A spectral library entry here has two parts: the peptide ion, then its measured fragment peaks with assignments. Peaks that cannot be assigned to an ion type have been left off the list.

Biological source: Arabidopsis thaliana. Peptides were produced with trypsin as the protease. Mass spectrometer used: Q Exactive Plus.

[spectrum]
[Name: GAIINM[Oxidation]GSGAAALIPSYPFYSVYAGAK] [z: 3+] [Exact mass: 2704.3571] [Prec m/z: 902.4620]
m/e;rel. int.;label
120.080;42;imm(F)
129.102;26;y1-18
130.086;9;y1-17
136.075;87;imm(Y)
147.111;19;y1
157.097;13;PS-28 internal
167.081;26;PS-18 internal
183.149;9;IP-28 internal
185.092;38;PS internal
199.179;12;II-28 internal
201.121;23;y2-17
211.142;10;IP internal
217.132;11;PF-28 internal
227.175;12;II internal
242.149;26;b3
245.128;12;PF internal
346.206;11;y4
355.234;11;b4
509.266;17;y5
551.783;14;y10^2+
608.338;10;y6
633.308;14;y11^2+
695.365;18;y7
725.346;20;y13^2+
858.438;15;y8
888.430;14;b10
942.437;9;b11-17
959.461;21;b11
1005.511;9;y9
1006.510;9;y9 iso1
1012.504;10;b12-18
1013.486;20;b12-17
1030.498;55;b12
1102.537;93;y10
1126.568;9;b13-17
1143.581;36;b13
1449.720;100;y13
Confidence: very strong

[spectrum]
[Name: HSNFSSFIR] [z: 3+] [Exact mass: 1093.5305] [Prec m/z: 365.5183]
m/e;rel. int.;label
110.071;27;imm(H)
120.080;100;imm(F)
158.091;4;y1-17
175.119;35;y1
207.113;8;FS-28 internal
225.096;11;b2
235.105;3;FS internal
271.178;9;y2-17
288.202;24;y2
321.131;9;b3-18
339.138;25;b3
435.271;15;y3
486.205;9;b4
522.299;30;y4
609.339;8;y5
Confidence: very strong